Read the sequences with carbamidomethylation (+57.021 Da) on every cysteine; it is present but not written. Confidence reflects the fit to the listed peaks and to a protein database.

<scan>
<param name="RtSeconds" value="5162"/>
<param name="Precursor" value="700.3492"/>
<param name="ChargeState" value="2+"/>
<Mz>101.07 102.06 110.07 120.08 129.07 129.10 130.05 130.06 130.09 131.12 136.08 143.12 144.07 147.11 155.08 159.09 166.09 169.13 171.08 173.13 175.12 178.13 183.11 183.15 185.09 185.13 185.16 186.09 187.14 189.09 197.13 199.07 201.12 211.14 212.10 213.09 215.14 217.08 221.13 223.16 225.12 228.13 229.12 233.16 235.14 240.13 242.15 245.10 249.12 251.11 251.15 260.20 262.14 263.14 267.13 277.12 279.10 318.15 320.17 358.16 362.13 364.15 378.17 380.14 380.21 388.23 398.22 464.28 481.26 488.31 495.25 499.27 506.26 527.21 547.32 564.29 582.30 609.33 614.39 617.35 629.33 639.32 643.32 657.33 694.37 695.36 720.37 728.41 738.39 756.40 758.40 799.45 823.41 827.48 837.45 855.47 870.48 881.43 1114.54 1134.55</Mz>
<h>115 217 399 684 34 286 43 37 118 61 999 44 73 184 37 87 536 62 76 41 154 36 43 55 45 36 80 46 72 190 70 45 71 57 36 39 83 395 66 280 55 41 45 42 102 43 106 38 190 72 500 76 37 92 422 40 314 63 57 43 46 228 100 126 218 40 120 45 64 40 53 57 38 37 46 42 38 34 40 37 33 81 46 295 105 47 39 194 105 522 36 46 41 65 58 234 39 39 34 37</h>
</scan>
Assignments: 166.09 y1 +F | 267.13 y2 +T | 251.15 b2 +HL | 398.22 b3 +F | 499.27 b4 +T | 657.33 b6 +TG | 756.40 b7 +V | 855.47 b8 +V | 249.12 y2-H2O | 364.15 y3-H2O | 527.21 y4-H2O | 380.21 b3-H2O | 481.26 b4-H2O | 639.32 b6-H2O | 320.17 b6-H2O^2 | 738.39 b7-H2O | 837.45 b8-H2O | 223.16 a2 | 728.41 a7 | 827.48 a8 | 189.09 int. DT-CO | 199.07 int. DT-H2O | 217.08 int. DT | 235.14 int. VY-CO | 263.14 int. VY | 279.10 int. YD | 362.13 int. YDT-H2O | 378.17 int. VYD | 380.14 int. YDT | 110.07 H immonium | 120.08 F immonium | 136.08 Y immonium
Candidates: {"HLFTTGVVYDTF": "secure"}
Formula: C67H94N14O19
Calculated monoisotopic mass: 1398.6820 Da
Error: +1.3 ppm
Share of listed intensity explained: 65%
Bonds covered: 8 of 11
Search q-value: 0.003
Protein match: Histone deacetylase 5 (HDAC5, Q9UQL6)
Taxon: Homo sapiens
Neutral mass: 1398.684 Da
Order taken from the database: H1-L2, T5-G6, Y9-D10

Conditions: Taxonomy: Homo sapiens. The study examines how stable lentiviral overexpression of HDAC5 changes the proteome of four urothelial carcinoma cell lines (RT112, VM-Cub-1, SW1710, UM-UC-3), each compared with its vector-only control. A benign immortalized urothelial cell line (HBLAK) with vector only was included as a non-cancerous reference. Sample details: strain: UM-UC-3; material: cultured cells; genotype: HDAC5 overexpression (lentiviral); health: urothelial carcinoma; medium: DMEM GlutaMAX with 10% fetal calf serum. Enzyme used for proteolysis: trypsin. Mass spectrometer Q Exactive, fragmentation HCD.